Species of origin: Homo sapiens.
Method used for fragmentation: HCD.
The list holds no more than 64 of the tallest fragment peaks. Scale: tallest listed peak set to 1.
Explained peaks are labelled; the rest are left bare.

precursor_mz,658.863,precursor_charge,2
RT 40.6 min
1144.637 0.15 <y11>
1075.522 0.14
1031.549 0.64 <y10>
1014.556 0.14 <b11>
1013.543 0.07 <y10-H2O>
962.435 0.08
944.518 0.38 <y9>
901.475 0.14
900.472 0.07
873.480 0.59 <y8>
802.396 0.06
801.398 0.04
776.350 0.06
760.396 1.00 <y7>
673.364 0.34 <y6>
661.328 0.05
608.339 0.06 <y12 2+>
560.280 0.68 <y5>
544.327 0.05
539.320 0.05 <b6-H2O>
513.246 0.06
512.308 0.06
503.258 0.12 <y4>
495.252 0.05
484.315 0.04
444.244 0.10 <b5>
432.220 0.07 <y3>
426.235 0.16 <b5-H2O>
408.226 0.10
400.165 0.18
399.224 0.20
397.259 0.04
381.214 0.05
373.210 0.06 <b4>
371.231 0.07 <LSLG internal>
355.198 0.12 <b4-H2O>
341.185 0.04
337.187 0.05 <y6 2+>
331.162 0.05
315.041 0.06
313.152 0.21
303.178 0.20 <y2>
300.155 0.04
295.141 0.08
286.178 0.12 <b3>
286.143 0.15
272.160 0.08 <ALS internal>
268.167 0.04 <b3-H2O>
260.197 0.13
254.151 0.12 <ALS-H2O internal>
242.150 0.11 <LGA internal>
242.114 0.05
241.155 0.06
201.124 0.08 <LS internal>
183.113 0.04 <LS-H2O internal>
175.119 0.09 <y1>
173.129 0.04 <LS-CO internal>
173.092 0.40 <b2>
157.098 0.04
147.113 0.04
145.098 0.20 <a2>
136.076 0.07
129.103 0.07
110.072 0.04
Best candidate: TALSALSLGAEQR
Probability correct: 99%
Modifications: none
Monoisotopic mass: 1315.7096 Da
Share of listed intensity explained: 71%
Backbone bonds with an ion: 12 of 12
Protein match: Pigment epithelium-derived factor (SERPINF1, P36955)
Position in protein: 87-99
Measured neutral mass: 1315.711 Da
Residues whose order the peaks leave open: none